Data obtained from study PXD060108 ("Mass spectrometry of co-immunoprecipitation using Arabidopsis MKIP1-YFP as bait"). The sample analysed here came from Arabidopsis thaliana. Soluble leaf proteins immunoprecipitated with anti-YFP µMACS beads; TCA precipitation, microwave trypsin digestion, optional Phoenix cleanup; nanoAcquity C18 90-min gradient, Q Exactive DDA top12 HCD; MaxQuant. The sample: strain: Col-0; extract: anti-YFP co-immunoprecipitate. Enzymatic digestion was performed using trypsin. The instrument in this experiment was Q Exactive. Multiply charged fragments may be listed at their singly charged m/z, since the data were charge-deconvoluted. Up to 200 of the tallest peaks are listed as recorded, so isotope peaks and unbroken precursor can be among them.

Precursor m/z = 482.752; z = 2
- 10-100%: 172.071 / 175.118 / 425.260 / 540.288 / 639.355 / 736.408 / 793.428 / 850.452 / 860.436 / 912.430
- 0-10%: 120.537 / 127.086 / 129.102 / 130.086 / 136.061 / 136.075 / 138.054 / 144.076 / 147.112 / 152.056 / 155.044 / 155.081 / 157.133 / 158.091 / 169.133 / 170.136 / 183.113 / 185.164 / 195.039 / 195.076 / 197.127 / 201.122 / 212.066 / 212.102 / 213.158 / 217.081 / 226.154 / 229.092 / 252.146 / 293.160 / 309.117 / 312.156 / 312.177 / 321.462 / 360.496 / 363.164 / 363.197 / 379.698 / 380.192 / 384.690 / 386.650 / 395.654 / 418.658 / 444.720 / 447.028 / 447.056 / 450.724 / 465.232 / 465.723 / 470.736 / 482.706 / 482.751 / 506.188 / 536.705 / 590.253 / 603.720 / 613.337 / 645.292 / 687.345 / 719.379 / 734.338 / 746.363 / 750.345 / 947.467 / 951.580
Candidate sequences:
#1 NGGPVDIHR [99%]
Mods: none
Molecular formula: C40H65N15O13
Explained intensity: 70%
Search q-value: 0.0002
Residues whose order the peaks leave open: none
Marked peaks:
175.118 → y1
312.177 → y2
425.260 → y3
540.288 → y4
639.355 → y5
736.408 → y6
793.428 → y7
850.452 → y8
172.071 → b2
229.092 → b3
158.091 → y1-NH3
719.379 → y6-NH3
155.044 → b2-NH3
212.066 → b3-NH3
309.117 → b4-NH3
144.076 → a2
482.751 → precursor++
127.086 → internal GP-CO
155.081 → internal GP
169.133 → internal PV-CO
197.127 → internal PV
212.102 → internal GGP
312.156 → internal PVD
170.136 → internal PV-CO 13C